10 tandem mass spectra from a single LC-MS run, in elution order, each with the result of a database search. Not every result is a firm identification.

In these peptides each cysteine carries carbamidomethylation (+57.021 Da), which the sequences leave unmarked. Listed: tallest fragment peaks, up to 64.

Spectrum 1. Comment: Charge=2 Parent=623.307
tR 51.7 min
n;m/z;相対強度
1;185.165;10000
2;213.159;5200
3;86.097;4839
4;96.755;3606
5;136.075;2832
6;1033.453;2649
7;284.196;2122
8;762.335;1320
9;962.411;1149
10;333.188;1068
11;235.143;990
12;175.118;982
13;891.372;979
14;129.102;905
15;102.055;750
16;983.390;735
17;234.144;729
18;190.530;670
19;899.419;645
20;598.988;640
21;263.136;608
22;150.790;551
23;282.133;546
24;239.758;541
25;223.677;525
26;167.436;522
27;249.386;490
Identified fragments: y1 175.118, y3 333.188, y7 762.335, y8 891.372, y9 962.411, y10 1033.453, b2 213.159, b3 284.196, a2 185.165, immonium L/I 86.097, immonium E 102.055
Call: VIAAEGEQN[+0.9840]ASR (high); or VIAAEGEQ[+0.9840]NASR (very low)
Too few site-determining ions to place the modification firmly.
Calculated mass: 1244.5997 Da | Measured neutral mass: 1244.599 Da | Residues the ladder does not order: V1-I2, G6-N9, A10-S11

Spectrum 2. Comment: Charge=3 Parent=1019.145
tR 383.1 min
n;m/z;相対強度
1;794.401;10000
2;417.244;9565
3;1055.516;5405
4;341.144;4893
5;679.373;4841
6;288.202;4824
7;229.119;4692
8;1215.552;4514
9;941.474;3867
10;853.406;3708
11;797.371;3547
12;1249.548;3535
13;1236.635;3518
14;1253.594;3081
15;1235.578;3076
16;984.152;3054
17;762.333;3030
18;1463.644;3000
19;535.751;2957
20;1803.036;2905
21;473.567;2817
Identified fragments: y2 288.202, y3 417.244, y5 679.373, y6 794.401, y7 941.474, y8 1055.516, y9 1215.552, b7-NH3 853.406, internal-ID 229.119
Call: ITLNWQNIDIEQQDQCNFDYVELR selected as M+1 (low); or ITLN[+0.9840]WQNIDIEQQDQCNFDYVELR (very low); or ITLNWQN[+0.9840]IDIEQQDQCNFDYVELR (very low); or ITLNWQNIDIEQQ[+0.9840]DQCNFDYVELR (very low)
The extra dalton could be deamidation or an isotope peak.
Measured neutral mass: 3054.413 Da (M+1 peak)

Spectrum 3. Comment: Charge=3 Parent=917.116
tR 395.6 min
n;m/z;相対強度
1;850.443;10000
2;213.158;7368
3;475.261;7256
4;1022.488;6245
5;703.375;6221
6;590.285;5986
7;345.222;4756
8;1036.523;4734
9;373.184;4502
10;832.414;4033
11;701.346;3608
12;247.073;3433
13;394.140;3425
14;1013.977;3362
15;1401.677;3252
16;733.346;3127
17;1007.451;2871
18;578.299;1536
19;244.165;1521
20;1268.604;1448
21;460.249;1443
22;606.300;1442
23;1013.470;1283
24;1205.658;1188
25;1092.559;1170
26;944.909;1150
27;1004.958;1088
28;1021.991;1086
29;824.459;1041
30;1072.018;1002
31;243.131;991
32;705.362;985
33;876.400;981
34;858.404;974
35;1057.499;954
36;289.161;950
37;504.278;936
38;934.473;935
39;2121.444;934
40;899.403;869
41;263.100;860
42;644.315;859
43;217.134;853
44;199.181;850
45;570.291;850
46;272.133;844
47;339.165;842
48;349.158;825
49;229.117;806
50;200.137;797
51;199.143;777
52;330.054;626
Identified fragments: y2 289.161, y4 475.261, y5 590.285, y6 703.375, y7 850.443, y8 1036.523, y17^2+ 1021.991, b2 213.158, b5 606.300, b6 705.362, y2-NH3 272.133, y17-NH3^2+ 1013.470, b17-H2O^2+ 1013.977, a5 578.299, internal-DL 229.117, internal-MD 247.073, internal-MDF 394.140, y17^2+ iso1 1022.488
Call: LVMDFVPNHTSDLNQWFIDSVNR selected as M+2 (moderate); or LVMDFVPN[+0.9840]HTSDLNQWFIDSVNR selected as M+1 (very low); or LVMDFVPNHTSDLN[+0.9840]QWFIDSVNR selected as M+1 (very low)
The extra dalton could be deamidation or an isotope peak.
Measured neutral mass: 2748.326 Da (M+2 peak)

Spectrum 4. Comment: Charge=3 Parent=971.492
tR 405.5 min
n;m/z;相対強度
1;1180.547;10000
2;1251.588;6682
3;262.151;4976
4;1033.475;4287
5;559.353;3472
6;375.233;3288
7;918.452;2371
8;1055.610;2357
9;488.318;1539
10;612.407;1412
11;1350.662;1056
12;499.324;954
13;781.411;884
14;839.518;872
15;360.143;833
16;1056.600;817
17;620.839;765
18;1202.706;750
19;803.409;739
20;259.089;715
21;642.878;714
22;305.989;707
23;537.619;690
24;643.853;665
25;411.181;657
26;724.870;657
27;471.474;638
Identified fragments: y2 262.151, y3 375.233, y4 488.318, y5 559.353, y8 918.452, y9 1033.475, y10 1180.547, y11 1251.588, y12 1350.662, b5 499.324, b6 612.407, b10 1055.610, b14^2+ 781.411, b12-NH3^2+ 643.853
Call: KLASVINLSEFTEEVAFDDEDALLSR selected as M+1 (high)
Calculated mass: 2910.4498 Da | Measured neutral mass: 2911.454 Da (M+1 peak) | Residues the ladder does not order: K1-V5, N7-E10, F11-E14, D19-D21, S25-R26

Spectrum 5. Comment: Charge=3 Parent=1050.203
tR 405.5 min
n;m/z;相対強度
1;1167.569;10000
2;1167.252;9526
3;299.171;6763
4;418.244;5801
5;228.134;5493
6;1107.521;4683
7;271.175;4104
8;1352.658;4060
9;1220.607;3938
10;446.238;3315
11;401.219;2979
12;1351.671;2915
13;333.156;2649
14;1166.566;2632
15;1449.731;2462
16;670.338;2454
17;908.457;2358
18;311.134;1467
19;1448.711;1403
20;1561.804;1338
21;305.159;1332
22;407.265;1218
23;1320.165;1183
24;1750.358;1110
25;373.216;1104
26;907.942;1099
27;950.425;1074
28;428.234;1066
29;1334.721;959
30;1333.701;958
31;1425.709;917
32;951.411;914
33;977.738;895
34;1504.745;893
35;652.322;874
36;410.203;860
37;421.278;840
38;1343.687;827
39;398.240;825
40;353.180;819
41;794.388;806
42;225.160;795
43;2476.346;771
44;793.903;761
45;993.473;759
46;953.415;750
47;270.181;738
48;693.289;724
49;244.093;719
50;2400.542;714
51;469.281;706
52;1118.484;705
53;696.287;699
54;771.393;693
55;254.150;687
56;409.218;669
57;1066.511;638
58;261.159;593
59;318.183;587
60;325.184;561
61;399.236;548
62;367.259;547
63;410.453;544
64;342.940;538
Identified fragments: y3 407.265, y8 993.473, y9 1107.521, y10 1220.607, y11 1333.701, y12 1448.711, y13 1561.804, y23^2+ 1351.671, b3 228.134, b4 299.171, b5 446.238, b8 771.393, b15^2+ 793.903, b17^2+ 907.942, b5-H2O 428.234, a4 271.175, a5 418.244, internal-GGAF 333.156, internal-PEVTKD 670.338
Call: LGGAFPEVTKDPQM[+15.9949]VIDIINEEEAQFLK selected as M+1 (high)
Calculated mass: 3146.5846 Da | Measured neutral mass: 3147.587 Da (M+1 peak) | Residues the ladder does not order: L1-G3, P6-V8, T9-V15, E21-Q25, F26-K28

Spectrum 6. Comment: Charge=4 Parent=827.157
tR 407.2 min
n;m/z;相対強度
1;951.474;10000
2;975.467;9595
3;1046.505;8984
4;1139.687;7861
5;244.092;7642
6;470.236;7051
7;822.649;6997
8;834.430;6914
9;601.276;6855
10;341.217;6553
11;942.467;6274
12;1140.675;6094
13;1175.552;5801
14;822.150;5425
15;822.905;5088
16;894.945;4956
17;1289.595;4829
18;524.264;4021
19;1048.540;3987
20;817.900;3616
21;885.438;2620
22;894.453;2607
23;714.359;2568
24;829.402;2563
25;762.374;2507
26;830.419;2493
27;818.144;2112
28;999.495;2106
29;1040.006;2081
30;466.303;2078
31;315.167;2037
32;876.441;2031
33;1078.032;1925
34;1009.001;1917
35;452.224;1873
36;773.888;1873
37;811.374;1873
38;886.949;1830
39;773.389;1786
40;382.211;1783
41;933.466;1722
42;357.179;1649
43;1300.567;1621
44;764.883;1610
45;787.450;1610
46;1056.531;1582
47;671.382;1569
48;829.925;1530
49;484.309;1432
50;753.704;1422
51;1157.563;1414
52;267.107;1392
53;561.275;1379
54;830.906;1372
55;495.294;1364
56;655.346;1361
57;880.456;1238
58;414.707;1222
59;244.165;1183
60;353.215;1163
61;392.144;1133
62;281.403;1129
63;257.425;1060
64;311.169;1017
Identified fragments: y4 470.236, y5 601.276, y6 714.359, y7^2+ 414.707, y8 975.467, y9 1046.505, y10 1175.552, y11 1289.595, b4 484.309, b13^2+ 773.389, b14^2+ 829.925, b15^2+ 894.453, b16^2+ 951.474, y3-H2O 315.167, y4-H2O 452.224, y7-NH3 811.374, y10-H2O 1157.563, b3-H2O 353.215, b4-H2O 466.303, b11-H2O^2+ 655.346, b13-NH3^2+ 764.883, b15-H2O^2+ 885.438, b16-H2O^2+ 942.467, b17-NH3^2+ 999.495, b18-NH3^2+ 1056.531, precursor-H2O^4+ 822.150, internal-EN 244.092, internal-HE 267.107, internal-LEN 357.179, internal-DEF 392.144, b13^2+ iso1 773.888, b14^2+ iso1 830.419
Call: ELKLDEFITHTMSLENINEAFNLMHEGK selected as M+2 (high)
Calculated mass: 3302.5951 Da | Measured neutral mass: 3304.599 Da (M+2 peak) | Residues the ladder does not order: E1-L4, D5-S13, H25-K28

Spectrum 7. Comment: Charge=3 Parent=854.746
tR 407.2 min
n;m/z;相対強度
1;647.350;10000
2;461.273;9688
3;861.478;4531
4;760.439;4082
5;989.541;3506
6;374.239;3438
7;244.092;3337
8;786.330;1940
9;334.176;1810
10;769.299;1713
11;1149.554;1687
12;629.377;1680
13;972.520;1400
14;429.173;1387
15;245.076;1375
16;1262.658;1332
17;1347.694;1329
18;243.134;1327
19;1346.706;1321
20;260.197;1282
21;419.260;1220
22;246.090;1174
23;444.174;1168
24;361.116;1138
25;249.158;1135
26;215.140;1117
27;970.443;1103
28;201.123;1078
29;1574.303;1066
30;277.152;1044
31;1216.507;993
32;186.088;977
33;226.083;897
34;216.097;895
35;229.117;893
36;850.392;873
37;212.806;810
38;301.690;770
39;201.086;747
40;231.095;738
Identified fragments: y2 260.197, y3 374.239, y4 461.273, y5 647.350, y6 760.439, y7 861.478, y8 989.541, y11 1346.706, b2 244.092, b4 429.173, b7 786.330, b9 970.443, y8-NH3 972.520, b2-H2O 226.083, b7-NH3 769.299, a2 216.097, internal-NA 186.088, internal-AE 201.086, internal-EV-CO 201.123, internal-TL 215.140, internal-EV 229.117, internal-EL 243.134, internal-DE 245.076, internal-NM 246.090, internal-NMD 361.116, internal-ENAE 444.174
Call: NENAEEVLANMDELQTLWSNLK selected as M+1 (very high)
Calculated mass: 2560.2115 Da | Measured neutral mass: 2561.216 Da (M+1 peak) | Residues the ladder does not order: N1-E2, N3-A4, E5-V7, L8-A9, N10-M11, D12-L14, L21-K22

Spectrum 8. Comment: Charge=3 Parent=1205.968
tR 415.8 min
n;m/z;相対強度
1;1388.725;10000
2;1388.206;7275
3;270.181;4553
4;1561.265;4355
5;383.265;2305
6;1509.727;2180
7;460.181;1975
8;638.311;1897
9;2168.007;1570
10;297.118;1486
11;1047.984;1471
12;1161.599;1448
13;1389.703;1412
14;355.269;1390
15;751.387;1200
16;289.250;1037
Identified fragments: y26^2+ 1388.206, y28^2+ 1509.727, b3 270.181, b4 383.265, a4 355.269
Call: LVGLLTDQPEEVLINVVGALGECAAEHSNQVAIR selected as M+1 (low)
Measured neutral mass: 3614.882 Da (M+1 peak)

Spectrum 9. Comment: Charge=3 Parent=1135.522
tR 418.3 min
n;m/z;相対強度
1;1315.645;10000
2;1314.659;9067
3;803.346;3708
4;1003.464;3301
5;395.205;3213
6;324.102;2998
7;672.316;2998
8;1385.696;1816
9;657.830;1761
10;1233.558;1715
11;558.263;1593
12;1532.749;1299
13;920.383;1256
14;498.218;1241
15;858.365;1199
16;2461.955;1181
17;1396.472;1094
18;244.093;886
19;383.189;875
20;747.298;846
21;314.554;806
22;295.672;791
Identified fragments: y3 395.205, y4 558.263, y5 672.316, y6 803.346, y8 1003.464, y11 1314.659, y11^2+ 657.830, y12 1385.696, y13 1532.749, b2 324.102, b8 920.383, y22-NH3^2+ 1233.558, internal-EN 244.093, internal-PN[+0.9840]GID 498.218
Call: YCPN[+0.9840]GIDVFFENVGGEAFAPTLSLMNYYGR selected as M+2 (high)
Calculated mass: 3401.5373 Da | Measured neutral mass: 3403.544 Da (M+2 peak) | Residues the ladder does not order: Y1-C2, P3-V8, F9-A17, P20-L22, S23-L24, Y28-R30

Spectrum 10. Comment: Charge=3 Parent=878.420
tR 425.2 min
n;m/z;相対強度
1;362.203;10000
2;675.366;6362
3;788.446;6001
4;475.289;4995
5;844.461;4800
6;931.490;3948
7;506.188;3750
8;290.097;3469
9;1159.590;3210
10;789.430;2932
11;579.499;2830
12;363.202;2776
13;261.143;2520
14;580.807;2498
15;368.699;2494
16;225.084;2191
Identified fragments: y4 362.203, y5 475.289, y7 675.366, y8 788.446
Call: SN[+0.9840]TFDLQCLIFGADDFLAEIGASK (low); or SNTFDLQ[+0.9840]CLIFGADDFLAEIGASK (very low); or SNTFDLQCLIFGADDFLAEIGASK selected as M+1 (very low)
The extra dalton could be deamidation or an isotope peak.
Measured neutral mass: 2632.238 Da

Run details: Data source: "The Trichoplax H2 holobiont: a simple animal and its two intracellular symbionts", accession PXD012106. The specimen is from Trichoplax sp. H2. Recorded for this sample: material: whole animals. Protein cleavage by trypsin. Which instrument and fragmentation? Q Exactive and HCD.